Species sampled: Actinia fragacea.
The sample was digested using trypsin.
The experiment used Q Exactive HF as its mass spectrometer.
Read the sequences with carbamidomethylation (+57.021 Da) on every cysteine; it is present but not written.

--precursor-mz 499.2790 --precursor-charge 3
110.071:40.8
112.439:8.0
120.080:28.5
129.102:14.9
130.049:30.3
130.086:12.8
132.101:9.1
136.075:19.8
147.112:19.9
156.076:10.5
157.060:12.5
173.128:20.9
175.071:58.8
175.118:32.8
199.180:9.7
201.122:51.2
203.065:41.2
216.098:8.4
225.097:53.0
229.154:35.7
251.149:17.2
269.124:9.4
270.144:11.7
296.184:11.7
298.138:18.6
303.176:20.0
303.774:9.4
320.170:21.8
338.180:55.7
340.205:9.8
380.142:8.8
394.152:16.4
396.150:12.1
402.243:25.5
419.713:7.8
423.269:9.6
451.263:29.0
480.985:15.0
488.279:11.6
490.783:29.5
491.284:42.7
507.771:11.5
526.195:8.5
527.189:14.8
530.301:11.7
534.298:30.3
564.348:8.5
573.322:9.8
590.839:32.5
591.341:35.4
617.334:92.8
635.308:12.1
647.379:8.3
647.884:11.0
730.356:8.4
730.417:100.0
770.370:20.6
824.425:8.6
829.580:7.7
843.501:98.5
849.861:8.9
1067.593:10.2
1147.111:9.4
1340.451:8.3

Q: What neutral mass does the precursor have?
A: 1494.815 Da. Working: subtract the proton mass 1.00728 from the m/z, then multiply by 3.

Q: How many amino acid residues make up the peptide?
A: Peptide length = 13 residues.

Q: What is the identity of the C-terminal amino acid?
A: Arginine, i.e. R.

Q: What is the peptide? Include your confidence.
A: DSILSHLLSQVQR [99%]

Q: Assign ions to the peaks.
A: 730.417 [y6]; 843.501 [y7]; 617.334 [y5]; 175.071 [a2]; 338.180 [int(LSH)]; 225.097 [int(SH)]; 201.122 [int(SI)]; 203.065 [b2]; 110.071 [imm H]; 591.341 [y10 2+ isotope]; 175.118 [y1]; 590.839 [y10 2+]; 534.298 [y9 2+]; 490.783 [y8 2+]; 451.263 [int(ILSH)]; 402.243 [y3]; 320.170 [int(LSH-H2O)]; 173.128 [int(SI-CO)]; 303.176 [y2]; 298.138 [b3-H2O]; 251.149 [int(HL)]; 635.308 [b6-H2O]; 530.301 [y4]; 647.884 [y11 2+ isotope]; 1067.593 [y9]; 216.098 [int(SQ)]; 647.379 [y11 2+]

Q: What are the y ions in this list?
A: y1, y2, y3, y4, y5, y6, y7, y8, y9, y10 and y11.